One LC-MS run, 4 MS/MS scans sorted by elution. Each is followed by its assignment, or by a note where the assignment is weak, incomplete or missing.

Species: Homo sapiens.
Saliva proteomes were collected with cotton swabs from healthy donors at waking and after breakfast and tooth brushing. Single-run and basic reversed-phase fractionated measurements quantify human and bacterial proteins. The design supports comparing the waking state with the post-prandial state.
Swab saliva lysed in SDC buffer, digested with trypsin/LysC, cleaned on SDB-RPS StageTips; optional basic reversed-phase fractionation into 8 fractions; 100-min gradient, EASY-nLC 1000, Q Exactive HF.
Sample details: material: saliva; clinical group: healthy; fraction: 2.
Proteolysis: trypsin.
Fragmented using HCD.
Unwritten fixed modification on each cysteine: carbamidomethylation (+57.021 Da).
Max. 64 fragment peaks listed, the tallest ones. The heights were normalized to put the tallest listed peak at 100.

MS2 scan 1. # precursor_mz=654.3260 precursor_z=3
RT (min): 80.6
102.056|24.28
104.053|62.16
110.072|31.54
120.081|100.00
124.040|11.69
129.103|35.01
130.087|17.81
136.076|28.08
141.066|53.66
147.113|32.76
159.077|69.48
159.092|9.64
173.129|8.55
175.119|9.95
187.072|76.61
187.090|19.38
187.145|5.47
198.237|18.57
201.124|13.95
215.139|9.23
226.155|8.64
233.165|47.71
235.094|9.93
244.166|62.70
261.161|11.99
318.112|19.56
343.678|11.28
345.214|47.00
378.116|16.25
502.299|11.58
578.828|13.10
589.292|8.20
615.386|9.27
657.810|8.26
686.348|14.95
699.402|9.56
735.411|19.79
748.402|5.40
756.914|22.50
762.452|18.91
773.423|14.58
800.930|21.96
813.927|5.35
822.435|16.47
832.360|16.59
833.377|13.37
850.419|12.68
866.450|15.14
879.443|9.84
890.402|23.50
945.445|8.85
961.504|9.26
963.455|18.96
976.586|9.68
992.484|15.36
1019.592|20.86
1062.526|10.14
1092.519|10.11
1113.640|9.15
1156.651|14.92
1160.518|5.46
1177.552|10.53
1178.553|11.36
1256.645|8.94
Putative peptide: GEMMDLQHGSLFLR(cit)TPK [near certain]
Modifications: citrullination on R14; Backbone bonds with an ion: 12 of 16; Source protein: L-lactate dehydrogenase A chain (LDHA, P00338); Protein's organism: Homo sapiens; Neutral mass: 1959.956 Da
Peak labels:
147.113 y1
244.166 y2
345.214 y3
502.299 y4
615.386 y5
762.452 y6
1019.592 y9
1156.651 y10
578.828 y10^2+
699.402 y12^2+
756.914 y13^2+
822.435 y14^2+
187.072 b2
318.112 b3
129.103 y1-H2O
130.087 y1-NH3
226.155 y2-H2O
748.402 y13-NH3^2+
813.927 y14-NH3^2+
879.443 y15-NH3^2+
159.077 a2
173.129 internal-SL-CO
201.124 internal-SL
233.165 internal-LF-CO
261.161 internal-LF
378.116 internal-MMD
102.056 imm(E)
104.053 imm(M)
110.072 imm(H)
120.081 imm(F)

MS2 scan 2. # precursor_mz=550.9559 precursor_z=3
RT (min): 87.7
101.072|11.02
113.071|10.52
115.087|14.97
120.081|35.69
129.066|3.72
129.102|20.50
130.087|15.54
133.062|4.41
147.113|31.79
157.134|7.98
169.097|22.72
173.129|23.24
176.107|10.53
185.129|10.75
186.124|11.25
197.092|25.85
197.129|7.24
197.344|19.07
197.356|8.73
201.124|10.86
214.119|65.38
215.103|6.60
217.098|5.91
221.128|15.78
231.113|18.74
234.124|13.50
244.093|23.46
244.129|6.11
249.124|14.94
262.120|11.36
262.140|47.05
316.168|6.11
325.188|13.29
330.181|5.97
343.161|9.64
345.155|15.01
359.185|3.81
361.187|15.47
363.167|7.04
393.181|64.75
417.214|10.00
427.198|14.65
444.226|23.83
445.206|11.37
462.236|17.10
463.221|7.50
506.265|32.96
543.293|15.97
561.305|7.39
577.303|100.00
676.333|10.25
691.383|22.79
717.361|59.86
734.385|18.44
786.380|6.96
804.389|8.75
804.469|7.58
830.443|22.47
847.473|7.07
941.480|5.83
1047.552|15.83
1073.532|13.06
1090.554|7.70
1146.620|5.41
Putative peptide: VNFTVDQIR(cit)AIMDK [near certain]
Modifications: citrullination on R9; Backbone bonds with an ion: 12 of 13; Source protein: Elongation factor 2 (EEF2, P13639); Protein's organism: Homo sapiens; Neutral mass: 1649.846 Da
Peak labels:
147.113 y1
262.140 y2
393.181 y3
197.092 y3^2+
506.265 y4
577.303 y5
734.385 y6
847.473 y7
1090.554 y9
214.119 b2
361.187 b3
462.236 b4
561.305 b5
676.333 b6
804.389 b7
129.102 y1-H2O
130.087 y1-NH3
244.129 y2-H2O
717.361 y6-NH3
359.185 y6-NH3^2+
830.443 y7-NH3
1073.532 y9-NH3
444.226 b4-H2O
445.206 b4-NH3
543.293 b5-H2O
786.380 b7-H2O
186.124 a2
157.134 internal-AI-CO
173.129 internal-TV-CO
185.129 internal-AI
201.124 internal-TV
215.103 internal-VD
221.128 internal-FT-CO
231.113 internal-FT-H2O
234.124 internal-NF-CO
244.093 internal-DQ
249.124 internal-FT
262.120 internal-NF
316.168 internal-AIM
343.161 internal-VDQ
345.155 internal-NFT-H2O
363.167 internal-NFT
463.221 internal-FTVD
101.072 imm(Q)
120.081 imm(F)

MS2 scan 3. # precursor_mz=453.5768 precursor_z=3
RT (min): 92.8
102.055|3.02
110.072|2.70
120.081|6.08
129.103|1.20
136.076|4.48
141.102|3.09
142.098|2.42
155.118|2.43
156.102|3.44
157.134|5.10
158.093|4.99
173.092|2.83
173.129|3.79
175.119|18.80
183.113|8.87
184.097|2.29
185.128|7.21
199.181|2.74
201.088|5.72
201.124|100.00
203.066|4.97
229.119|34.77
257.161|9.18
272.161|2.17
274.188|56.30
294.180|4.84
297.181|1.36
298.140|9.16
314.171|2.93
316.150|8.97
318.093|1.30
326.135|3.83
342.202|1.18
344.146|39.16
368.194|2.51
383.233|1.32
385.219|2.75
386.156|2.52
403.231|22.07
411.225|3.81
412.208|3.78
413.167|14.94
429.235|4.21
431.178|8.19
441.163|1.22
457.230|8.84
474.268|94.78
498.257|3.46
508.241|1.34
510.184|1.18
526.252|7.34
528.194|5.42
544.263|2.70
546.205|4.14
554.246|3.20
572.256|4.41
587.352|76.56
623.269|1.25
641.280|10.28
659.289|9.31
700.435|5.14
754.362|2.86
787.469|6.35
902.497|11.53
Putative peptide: DLDLDSIIAEVR [toss-up]; else N(deam)LDLDSIIAEVR [toss-up]
The fragments do not clearly separate these candidates.
Neutral mass: 1357.709 Da
Peak labels, assuming the first:
175.119 y1
274.188 y2
403.231 y3
474.268 y4
587.352 y5
294.180 y5^2+
700.435 y6
787.469 y7
902.497 y8
229.119 b2
344.146 b3
457.230 b4
572.256 b5
659.289 b6
158.093 y1-NH3
257.161 y2-NH3
385.219 y3-H2O
326.135 b3-H2O
554.246 b5-H2O
641.280 b6-H2O
754.362 b7-H2O
201.124 a2
316.150 a3
429.235 a4
544.263 a5
157.134 internal-IA-CO
173.092 internal-AE-CO
185.128 internal-IA
201.088 internal-AE
203.066 internal-DS
314.171 internal-IAE
342.202 internal-LDL
431.178 internal-DLDS
102.055 imm(E)

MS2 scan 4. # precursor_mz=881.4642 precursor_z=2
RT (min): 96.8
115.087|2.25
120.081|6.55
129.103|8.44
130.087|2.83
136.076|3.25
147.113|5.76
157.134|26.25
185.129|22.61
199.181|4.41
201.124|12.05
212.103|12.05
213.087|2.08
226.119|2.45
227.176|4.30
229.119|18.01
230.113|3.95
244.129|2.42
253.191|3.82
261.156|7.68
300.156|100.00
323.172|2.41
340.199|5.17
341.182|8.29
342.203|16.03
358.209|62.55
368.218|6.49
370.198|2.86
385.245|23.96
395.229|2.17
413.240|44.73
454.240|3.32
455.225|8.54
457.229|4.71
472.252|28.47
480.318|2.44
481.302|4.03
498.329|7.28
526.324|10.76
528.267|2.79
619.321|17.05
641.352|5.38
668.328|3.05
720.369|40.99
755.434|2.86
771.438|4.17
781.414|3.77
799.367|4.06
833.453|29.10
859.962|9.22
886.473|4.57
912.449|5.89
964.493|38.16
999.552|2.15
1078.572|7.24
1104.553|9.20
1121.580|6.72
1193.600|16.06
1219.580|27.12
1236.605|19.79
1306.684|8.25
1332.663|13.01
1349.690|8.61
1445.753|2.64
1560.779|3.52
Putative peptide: ALDLLDR(cit)MLTFNPNK [near certain]
Modifications: citrullination on R7; Backbone bonds with an ion: 13 of 14; Source protein: Mitogen-activated protein kinase 3 (MAPK3, P27361); Protein's organism: Homo sapiens; Neutral mass: 1760.914 Da
Peak labels:
147.113 y1
261.156 y2
358.209 y3
472.252 y4
619.321 y5
720.369 y6
833.453 y7
964.493 y8
1121.580 y9
1236.605 y10
1349.690 y11
185.129 b2
300.156 b3
413.240 b4
526.324 b5
641.352 b6
129.103 y1-H2O
130.087 y1-NH3
244.129 y2-NH3
340.199 y3-H2O
341.182 y3-NH3
454.240 y4-H2O
455.225 y4-NH3
1104.553 y9-NH3
1219.580 y10-NH3
1332.663 y11-NH3
1445.753 y12-NH3
1560.779 y13-NH3
395.229 b4-H2O
781.414 b7-NH3
912.449 b8-NH3
157.134 a2
385.245 a4
498.329 a5
199.181 internal-LL-CO
201.124 internal-LD-CO
212.103 internal-NP
227.176 internal-LL
229.119 internal-LD
342.203 internal-LDL
457.229 internal-DLLD
120.081 imm(F)